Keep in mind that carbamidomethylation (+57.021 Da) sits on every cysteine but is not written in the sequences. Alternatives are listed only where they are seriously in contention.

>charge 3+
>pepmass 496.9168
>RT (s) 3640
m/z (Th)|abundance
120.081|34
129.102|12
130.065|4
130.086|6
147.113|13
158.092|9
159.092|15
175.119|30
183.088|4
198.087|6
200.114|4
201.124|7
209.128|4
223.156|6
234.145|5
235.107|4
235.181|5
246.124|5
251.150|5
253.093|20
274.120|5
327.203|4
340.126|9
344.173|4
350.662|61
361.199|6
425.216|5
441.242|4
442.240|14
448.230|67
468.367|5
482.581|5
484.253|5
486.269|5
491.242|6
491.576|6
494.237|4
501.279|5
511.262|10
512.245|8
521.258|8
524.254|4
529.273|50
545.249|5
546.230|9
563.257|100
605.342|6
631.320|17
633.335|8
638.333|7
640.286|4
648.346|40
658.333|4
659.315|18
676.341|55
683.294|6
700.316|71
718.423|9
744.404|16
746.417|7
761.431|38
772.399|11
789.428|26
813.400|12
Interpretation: (carb)-RLESFLHDSWR 99%
Calculated mass: 1487.7270 Da; Protein's organism: Homo sapiens; Measured neutral mass: 1487.729 Da; Order taken from the database: L2-E3
Ions assigned:
ion	m/z
y1	175.119
y2	361.199
y3	448.230
y4	563.257
y5	700.316
y5²⁺	350.662
y6	813.400
y8²⁺	524.254
b1	200.114
b3	442.240
b4	529.273
b5	676.341
b6	789.428
b8²⁺	521.258
y1-NH3	158.092
y2-NH3	344.173
y4-H2O	545.249
y4-NH3	546.230
y5-NH3	683.294
b3-NH3	425.216
b4-H2O	511.262
b4-NH3	512.245
b5-H2O	658.333
b5-NH3	659.315
b6-NH3	772.399
a4	501.279
a5	648.346
a6	761.431
precursor-NH3³⁺	491.242
internal LH-CO	223.156
internal SF	235.107
internal SW-CO	246.124
internal LH	251.150
internal HD	253.093
internal SW	274.120
internal HDS	340.126
immonium F	120.081
immonium W	159.092
precursor-NH3³⁺+i	491.576

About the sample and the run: The biological source of the sample is Homo sapiens. Conditions of this sample: clinical group: histologically normal; time: adult; material: CD4+ T cells; extract: basic reversed-phase peptide fractionation; method: basic reversed-phase fractionation, LTQ Orbitrap Elite; fraction: 18. enzyme=trypsin. Fragmentation used: HCD.